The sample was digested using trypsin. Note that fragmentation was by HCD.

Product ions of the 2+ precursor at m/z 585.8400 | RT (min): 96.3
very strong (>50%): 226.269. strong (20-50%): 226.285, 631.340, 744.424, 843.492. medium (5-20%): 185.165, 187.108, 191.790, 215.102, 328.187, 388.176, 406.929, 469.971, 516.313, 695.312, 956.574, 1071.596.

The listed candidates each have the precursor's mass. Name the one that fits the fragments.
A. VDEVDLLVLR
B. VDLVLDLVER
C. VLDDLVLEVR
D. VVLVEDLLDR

B

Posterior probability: 0.99
Marked peaks:
516.313  y4
631.340  y5
744.424  y6
843.492  y7
956.574  y8
1071.596  y9
215.102  b2
328.187  b3
187.108  a2